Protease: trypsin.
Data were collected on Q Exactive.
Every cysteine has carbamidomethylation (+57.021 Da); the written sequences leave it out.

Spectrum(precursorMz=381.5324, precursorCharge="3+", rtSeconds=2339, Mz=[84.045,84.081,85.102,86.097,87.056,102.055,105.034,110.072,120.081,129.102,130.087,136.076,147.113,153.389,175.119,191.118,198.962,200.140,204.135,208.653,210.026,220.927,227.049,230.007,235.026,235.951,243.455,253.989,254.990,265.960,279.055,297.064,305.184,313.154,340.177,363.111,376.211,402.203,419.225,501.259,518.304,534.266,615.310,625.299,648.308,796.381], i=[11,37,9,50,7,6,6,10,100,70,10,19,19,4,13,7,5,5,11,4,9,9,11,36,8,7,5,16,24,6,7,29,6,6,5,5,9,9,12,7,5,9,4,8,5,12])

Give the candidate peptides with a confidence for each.
FAKYDVNTGK (99%)

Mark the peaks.
y1 = 147.113 | y2 = 204.135 | y3 = 305.184 | y4 = 419.225 | y7 = 796.381 | b5 = 625.299 | b5^2 = 313.154 | y1-H2O = 129.102 | y1-NH3 = 130.087 | y4-NH3 = 402.203 | y6-H2O = 615.310 | a2 = 191.118 | K-NH3 immonium = 84.081 | N immonium = 87.056 | F immonium = 120.081 | Y immonium = 136.076